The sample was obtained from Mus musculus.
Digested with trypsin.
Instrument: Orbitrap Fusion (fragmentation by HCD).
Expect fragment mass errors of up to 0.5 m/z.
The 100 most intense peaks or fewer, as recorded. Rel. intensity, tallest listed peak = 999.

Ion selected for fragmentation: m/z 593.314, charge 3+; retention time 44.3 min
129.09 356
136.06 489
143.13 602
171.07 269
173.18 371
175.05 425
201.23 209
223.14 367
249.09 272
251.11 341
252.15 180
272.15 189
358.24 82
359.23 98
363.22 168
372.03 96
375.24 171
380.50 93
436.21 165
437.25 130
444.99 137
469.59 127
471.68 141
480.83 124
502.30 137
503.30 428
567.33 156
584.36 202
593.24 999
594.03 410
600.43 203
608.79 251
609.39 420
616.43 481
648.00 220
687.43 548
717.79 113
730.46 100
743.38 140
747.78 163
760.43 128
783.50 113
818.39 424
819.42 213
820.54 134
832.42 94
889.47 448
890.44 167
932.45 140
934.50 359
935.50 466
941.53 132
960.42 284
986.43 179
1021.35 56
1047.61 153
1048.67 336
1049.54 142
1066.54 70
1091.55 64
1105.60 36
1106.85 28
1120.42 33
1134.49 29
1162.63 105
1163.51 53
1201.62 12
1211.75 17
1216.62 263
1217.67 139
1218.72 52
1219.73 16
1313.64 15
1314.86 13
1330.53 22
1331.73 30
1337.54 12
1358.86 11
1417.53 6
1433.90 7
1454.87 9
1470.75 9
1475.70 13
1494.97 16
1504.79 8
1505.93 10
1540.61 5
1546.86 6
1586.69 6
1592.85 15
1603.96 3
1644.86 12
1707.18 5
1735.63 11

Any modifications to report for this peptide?
No, there is none to report.

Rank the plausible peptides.
SRLTSQSEAMALQSIR, secure, 99%

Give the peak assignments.
| m/z | ion |
|---|---|
| 175.05 | y(1) |
| 375.24 | y(3) |
| 503.30 | y(4) |
| 616.43 | y(5) |
| 687.43 | y(6) |
| 818.39 | y(7) |
| 1105.60 | y(10) |
| 760.43 | b(7) |
| 960.42 | b(9) |
| 480.83 | b(9) 2+ |
| 1091.55 | b(10) |
| 1162.63 | b(11) |
| 358.24 | y(3)-NH3 |
| 743.38 | b(7)-NH3 |
| 471.68 | b(9)-H2O 2+ |
| 436.21 | b(8)-H2O 2+ or y(8)-H2O 2+ |
| 444.99 | b(8) 2+ or y(8) 2+ |
| 608.79 | y(11)-NH3 2+ or y(11)-H2O 2+ |
| 889.47 | y(8) or b(8) |
| 819.42 | y(7) isotope |
| 1163.51 | b(11) isotope |

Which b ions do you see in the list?
b7, b9, b10 and b11.